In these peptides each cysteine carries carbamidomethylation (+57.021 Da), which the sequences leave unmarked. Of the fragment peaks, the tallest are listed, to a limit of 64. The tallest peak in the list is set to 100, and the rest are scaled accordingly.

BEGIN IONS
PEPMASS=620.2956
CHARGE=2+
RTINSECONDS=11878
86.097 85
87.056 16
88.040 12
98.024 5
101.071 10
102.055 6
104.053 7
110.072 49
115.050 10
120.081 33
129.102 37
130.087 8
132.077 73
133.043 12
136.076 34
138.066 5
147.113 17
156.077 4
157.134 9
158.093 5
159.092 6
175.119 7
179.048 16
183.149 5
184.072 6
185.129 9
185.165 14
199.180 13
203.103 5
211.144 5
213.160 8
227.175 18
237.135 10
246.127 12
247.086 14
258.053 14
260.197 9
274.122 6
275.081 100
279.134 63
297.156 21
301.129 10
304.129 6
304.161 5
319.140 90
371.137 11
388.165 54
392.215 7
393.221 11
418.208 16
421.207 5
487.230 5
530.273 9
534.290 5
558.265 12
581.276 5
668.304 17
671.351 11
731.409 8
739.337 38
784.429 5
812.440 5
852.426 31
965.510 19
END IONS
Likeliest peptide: NCLLASYVHY
Chance of being right: 0.99
Also possible: none in contention
Molecular formula: C56H82N14O16S; Mass error: +1.0 ppm; Explained intensity: 59%; Bonds covered: 7 of 9; Species: Homo sapiens; Measured neutral mass: 1238.577 Da; Residues the ladder does not order: N1-C2, H9-Y10
Annotation: {"immonium L/I": 86.10, "a1": 87.06, "immonium H": 110.07, "immonium C(cam)": 133.04, "immonium Y": 136.08, "int LA-CO": 157.13, "int LA": 185.13, "int LL-CO": 199.18, "int LL": 227.18, "int VH": 237.14, "int CL-CO": 246.13, "a2": 247.09, "b2-NH3": 258.05, "int CL": 274.12, "b2": 275.08, "y2-H2O": 301.13, "y2": 319.14, "b3-NH3": 371.14, "b3": 388.17, "y3": 418.21, "int ASYV": 421.21, "int SYVH": 487.23, "y4": 581.28, "y5": 668.30, "y6": 739.34, "y7": 852.43, "y8": 965.51}

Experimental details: organism=Homo sapiens. The sample: material: peripheral blood mononuclear cell nuclear extract; treatment: none (nuclear proteome); extract: nuclear extract, FASP digest; method: label-free, SAX fractionation; fraction: SAX pH 8. Spectra were acquired by HCD fragmentation.